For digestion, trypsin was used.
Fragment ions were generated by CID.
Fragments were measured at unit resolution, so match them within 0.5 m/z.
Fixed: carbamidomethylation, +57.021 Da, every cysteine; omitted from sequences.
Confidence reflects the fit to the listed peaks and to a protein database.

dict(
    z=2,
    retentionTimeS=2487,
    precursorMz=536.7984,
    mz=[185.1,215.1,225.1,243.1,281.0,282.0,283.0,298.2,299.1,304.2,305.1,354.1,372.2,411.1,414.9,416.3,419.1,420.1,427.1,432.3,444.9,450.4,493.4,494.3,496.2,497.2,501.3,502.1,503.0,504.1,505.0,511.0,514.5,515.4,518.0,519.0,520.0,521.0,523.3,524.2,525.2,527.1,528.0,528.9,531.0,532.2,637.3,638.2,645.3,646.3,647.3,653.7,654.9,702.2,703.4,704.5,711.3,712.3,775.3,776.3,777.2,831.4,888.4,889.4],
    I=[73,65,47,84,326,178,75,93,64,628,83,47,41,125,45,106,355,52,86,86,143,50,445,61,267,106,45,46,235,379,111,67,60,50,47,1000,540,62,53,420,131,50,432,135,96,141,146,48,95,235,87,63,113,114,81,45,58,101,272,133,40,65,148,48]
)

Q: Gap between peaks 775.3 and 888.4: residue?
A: The observed gap, 113.1, agrees with the residue mass of leucine or isoleucine (L/I), 113.1.

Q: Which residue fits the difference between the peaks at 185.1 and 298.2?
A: The gap comes to 113.1. The residue that fits is leucine or isoleucine (L/I), residue mass 113.1.

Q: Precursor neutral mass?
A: 1071.582 Da, which is the difference m/z − 1.00728 multiplied by 2.

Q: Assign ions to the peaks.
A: 432.3: y4, 646.3: y6 +DV, 775.3: y7 +E, 888.4: y8 +L, 444.9: y8^2+, 493.4: y9^2+ +P, 185.1: b2 +SP, 298.2: b3 +L, 427.1: b4 +E, 524.2: b5-H2O, 528.0: precursor-H2O^2+, 525.2: b5-H2O 13C, 647.3: y6 13C, 776.3: y7 13C, 889.4: y8 13C

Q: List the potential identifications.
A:
#1 SPLEDVTLAK [very high]

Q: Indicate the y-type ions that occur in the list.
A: y4, y6, y7, y8 and y9.

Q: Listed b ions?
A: b2, b3 and b4.

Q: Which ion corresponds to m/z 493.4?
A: The signal at m/z 493.4 corresponds to y9^2+, namely the last 9 residues (PLEDVTLAK), charge 2+.

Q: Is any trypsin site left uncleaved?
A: No.